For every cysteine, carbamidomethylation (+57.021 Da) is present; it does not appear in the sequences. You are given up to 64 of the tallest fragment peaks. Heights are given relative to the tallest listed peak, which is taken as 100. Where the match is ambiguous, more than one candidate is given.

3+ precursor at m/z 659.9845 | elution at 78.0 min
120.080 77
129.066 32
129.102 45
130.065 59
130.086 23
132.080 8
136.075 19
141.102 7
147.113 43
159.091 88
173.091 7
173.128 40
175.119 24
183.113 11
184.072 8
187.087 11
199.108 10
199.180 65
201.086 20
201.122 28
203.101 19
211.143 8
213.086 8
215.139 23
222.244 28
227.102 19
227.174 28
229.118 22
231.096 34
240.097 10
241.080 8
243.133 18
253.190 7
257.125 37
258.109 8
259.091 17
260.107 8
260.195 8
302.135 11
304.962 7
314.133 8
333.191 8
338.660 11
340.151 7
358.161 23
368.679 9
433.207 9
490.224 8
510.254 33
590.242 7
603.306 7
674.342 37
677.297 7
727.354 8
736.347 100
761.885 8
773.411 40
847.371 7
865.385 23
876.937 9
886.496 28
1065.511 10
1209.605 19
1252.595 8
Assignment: GAQVEEIWSLEPESFEK (prob. 0.99)
Error: -2.6 ppm | Matched intensity: 43% | Bond coverage: 8 of 16 | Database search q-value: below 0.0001 | Protein match: Ubiquitin carboxyl-terminal hydrolase isozyme L5 (Uchl5, Q9WUP7) | Location: 29-45 | Species: Mus musculus | Neutral mass: 1976.932 Da | Order not shown by the fragments: G1-A2, V4-I7, S9-L10, P12-E13, S14-E16
Marked peaks:
| m/z | ion |
|---|---|
| 736.347 | y6 |
| 159.091 | W immonium |
| 120.080 | F immonium |
| 129.102 | y1-H2O |
| 147.113 | y1 |
| 257.125 | b3 |
| 510.254 | y4 |
| 129.066 | b2 |
| 130.086 | y1-NH3 |
| 358.161 | int(VEE) |
| 865.385 | y7 |
| 1065.511 | y9 |
| 240.097 | b3-NH3 |
| 368.679 | y6^2 |
| 433.207 | y7^2 |
| 727.354 | b7 |
| 314.133 | int(PES) |
| 590.242 | int(PESFE) |
| 340.151 | int(VEE-H2O) |
| 847.371 | y7-H2O |

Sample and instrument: Sample origin: Mus musculus. The sample: material: male germ cells; fraction: fraction 1. Peptides were generated by digestion with trypsin. Peptides were fragmented with HCD and the spectra were recorded on Q Exactive HF.